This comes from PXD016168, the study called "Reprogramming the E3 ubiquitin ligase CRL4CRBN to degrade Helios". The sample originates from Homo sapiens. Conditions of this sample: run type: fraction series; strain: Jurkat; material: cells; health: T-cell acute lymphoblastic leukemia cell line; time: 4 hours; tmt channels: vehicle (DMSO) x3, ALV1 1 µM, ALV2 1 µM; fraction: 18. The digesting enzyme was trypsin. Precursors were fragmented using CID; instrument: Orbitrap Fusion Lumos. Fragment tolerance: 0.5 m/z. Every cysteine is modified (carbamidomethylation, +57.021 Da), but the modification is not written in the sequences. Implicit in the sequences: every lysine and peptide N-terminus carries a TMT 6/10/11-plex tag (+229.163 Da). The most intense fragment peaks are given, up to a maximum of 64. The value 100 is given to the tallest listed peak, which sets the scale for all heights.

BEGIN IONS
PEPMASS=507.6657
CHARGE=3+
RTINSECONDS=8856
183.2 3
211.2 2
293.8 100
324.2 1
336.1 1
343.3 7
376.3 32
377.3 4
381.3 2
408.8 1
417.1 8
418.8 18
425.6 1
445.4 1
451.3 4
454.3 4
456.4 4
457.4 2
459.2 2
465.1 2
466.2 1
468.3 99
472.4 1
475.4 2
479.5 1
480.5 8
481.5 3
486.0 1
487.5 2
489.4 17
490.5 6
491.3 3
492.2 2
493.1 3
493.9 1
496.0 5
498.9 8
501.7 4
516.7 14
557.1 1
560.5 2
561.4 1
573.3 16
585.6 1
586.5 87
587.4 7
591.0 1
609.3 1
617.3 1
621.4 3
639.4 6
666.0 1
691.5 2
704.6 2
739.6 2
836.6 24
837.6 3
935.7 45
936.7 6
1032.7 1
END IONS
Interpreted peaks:
| m/z | ion |
|---|---|
| 376.3 | y(1)+ |
| 489.4 | y(2)+ |
| 586.5 | y(3)+ |
| 293.8 | y(3)++ |
| 343.3 | b(1)+ |
| 456.4 | b(2)+ |
| 836.6 | b(6)+ |
| 418.8 | b(6)++ |
| 935.7 | b(7)+ |
| 468.3 | b(7)++ |
| 516.7 | b(8)++ |
| 573.3 | b(9)++ |
| 501.7 | prec-H2O+++ |
| 377.3 | y(1)+ isotope |
| 457.4 | b(2)+ isotope |
| 490.5 | y(2)+ isotope |
| 587.4 | y(3)+ isotope |
| 837.6 | b(6)+ isotope |
| 936.7 | b(7)+ isotope |
Proposed sequence: ILPPGEVPLK
Assignment confidence: 0.99
Chemical formula: C67[13C]8H127N13[15N]2O17 | Mass error: +0.6 ppm | Bonds covered: 6 of 9 | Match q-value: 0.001 | Source protein: von Willebrand factor A domain-containing protein 8 (VWA8, A3KMH1) | Organism: Homo sapiens | Neutral mass: 1519.975 Da | Order taken from the database: P3-E6